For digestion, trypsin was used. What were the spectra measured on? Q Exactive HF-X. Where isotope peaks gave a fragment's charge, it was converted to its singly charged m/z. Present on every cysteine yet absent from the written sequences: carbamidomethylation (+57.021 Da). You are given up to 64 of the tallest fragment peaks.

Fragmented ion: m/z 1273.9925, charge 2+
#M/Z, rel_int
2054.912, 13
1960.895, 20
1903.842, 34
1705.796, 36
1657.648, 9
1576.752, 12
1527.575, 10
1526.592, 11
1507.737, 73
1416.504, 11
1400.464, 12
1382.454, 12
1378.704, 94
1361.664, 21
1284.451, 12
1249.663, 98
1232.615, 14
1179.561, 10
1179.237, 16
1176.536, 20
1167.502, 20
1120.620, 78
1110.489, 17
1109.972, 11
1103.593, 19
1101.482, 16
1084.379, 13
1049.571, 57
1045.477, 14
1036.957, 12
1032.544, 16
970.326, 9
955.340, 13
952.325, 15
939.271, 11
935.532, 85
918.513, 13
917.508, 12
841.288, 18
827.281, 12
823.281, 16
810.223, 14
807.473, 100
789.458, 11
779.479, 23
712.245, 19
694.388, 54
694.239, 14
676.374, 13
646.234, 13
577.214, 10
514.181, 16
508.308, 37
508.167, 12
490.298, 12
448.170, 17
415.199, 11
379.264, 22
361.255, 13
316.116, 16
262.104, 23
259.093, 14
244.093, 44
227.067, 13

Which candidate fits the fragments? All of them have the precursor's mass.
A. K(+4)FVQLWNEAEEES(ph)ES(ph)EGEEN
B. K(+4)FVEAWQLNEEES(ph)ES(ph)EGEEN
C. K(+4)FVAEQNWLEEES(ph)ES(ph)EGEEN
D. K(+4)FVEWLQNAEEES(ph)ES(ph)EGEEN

K(+4)FVEWLQNAEEES(ph)ES(ph)EGEEN, choice D.

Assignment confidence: 99%
Annotated peaks:
807.473: b6
1249.663: b10
1378.704: b11
935.532: b7
1120.620: b9
1507.737: b12
1049.571: b8
694.388: b5
244.093: y2-H2O
508.308: b4
1705.796: b14-H3PO4
779.479: a6
262.104: y2
379.264: b3
1361.664: b11-NH3
1103.593: b9-NH3
448.170: y4
1032.544: b8-NH3
316.116: EGE internal
259.093: EE internal
1232.615: b10-NH3
646.234: y6-H3PO4
361.255: b3-H2O
918.513: b7-NH3
676.374: b5-H2O
917.508: b7-H2O
1400.464: y12-H3PO4
490.298: b4-H2O
1576.752: b13-H3PO4
789.458: b6-H2O
415.199: VEW internal
577.214: y5